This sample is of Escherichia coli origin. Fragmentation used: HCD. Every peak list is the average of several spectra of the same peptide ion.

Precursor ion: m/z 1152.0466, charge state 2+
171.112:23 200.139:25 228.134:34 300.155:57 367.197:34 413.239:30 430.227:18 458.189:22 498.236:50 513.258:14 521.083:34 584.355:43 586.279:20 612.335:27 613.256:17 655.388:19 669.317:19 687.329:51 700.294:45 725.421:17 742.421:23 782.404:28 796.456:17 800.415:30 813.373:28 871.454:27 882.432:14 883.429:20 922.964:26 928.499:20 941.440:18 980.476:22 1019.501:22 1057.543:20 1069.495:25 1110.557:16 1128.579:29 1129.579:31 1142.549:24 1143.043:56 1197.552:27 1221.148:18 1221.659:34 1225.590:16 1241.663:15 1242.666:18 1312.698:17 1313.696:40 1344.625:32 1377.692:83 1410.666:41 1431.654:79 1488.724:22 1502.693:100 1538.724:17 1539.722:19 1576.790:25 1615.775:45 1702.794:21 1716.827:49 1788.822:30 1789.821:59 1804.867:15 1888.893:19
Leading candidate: N[+0.9840]LDDKTIASFQQQLSDMGYK, near certain, 98%
Formula: C99H155N25O36S
Monoisotopic mass: 2302.0787 Da
Matched intensity: 38%
Bond coverage: 14 of 19
Protein: Isocitrate lyase (aceA, P0A9G6)
Location: 327-346
Fragment annotation:
171.112 23 unknown
200.139 25 unknown
228.134 34 unknown
300.155 57 unknown
367.197 34 y3
413.239 30 unknown
430.227 18 unknown
458.189 22 unknown
498.236 50 y4
513.258 14 unknown
521.083 34 unknown
584.355 43 unknown
586.279 20 unknown
612.335 27 unknown
613.256 17 unknown
655.388 19 unknown
669.317 19 unknown
687.329 51 unknown
700.294 45 y6
725.421 17 unknown
742.421 23 unknown
782.404 28 unknown
796.456 17 unknown
800.415 30 unknown
813.373 28 y7
871.454 27 unknown
882.432 14 unknown
883.429 20 unknown
922.964 26 y16^2
928.499 20 unknown
941.440 18 y8
980.476 22 y17^2
1019.501 22 unknown
1057.543 20 unknown
1069.495 25 y9
1110.557 16 unknown
1128.579 29 unknown
1129.579 31 unknown
1142.549 24 unknown
1143.043 56 prec-H2O^2
1197.552 27 y10
1221.148 18 unknown
1221.659 34 unknown
1225.590 16 unknown
1241.663 15 unknown
1242.666 18 unknown
1312.698 17 unknown
1313.696 40 unknown
1344.625 32 y11
1377.692 83 unknown
1410.666 41 unknown
1431.654 79 y12
1488.724 22 unknown
1502.693 100 y13
1538.724 17 unknown
1539.722 19 unknown
1576.790 25 unknown
1615.775 45 y14
1702.794 21 unknown
1716.827 49 y15
1788.822 30 b16-NH3
1789.821 59 b16-NH3 iso1
1804.867 15 unknown
1888.893 19 unknown